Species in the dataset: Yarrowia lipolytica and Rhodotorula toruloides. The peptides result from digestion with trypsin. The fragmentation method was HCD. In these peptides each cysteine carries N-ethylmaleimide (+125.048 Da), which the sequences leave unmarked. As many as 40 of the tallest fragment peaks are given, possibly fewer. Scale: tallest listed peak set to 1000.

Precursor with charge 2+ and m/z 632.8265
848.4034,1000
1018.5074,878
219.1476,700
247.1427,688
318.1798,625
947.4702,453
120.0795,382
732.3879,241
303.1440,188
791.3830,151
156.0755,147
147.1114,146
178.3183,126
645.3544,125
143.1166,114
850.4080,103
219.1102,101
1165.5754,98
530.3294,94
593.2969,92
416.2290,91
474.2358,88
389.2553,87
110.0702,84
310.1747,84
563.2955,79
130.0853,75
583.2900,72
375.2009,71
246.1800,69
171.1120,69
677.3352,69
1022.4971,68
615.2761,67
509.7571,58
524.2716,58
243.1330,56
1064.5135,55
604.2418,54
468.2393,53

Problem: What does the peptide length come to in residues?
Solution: 11 amino acid residues.

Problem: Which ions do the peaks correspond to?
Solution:
* 156.0755 = y1 +H
* 303.1440 = y2 +F
* 416.2290 = y3 +L
* 563.2955 = y4 +F
* 677.3352 = y5 +N
* 791.3830 = y6 +N
* 848.4034 = y7 +G
* 947.4702 = y8 +V
* 474.2358 = y8^2+
* 1018.5074 = y9 +A
* 509.7571 = y9^2+
* 1165.5754 = y10 +F
* 583.2900 = y10^2+
* 247.1427 = b2 +VF
* 318.1798 = b3 +A
* 219.1476 = a2
* 143.1166 = internal-AV-CO
* 171.1120 = internal-AV
* 219.1102 = internal-FA
* 375.2009 = internal-NFL
* 110.0702 = immonium H
* 120.0795 = immonium F

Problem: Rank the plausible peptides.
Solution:
1. VFAVGNNFLFH [0.99]

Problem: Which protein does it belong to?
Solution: Eukaryotic translation initiation factor 3 subunit A (TIF32, A0A511K8Y7, Rhodotorula toruloides), residues 263 to 273.

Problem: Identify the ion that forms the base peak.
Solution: That peak, m/z 848.4034, is y7: the last 7 residues (GNNFLFH), charge 1+.

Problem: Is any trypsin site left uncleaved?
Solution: Missed cleavages: none.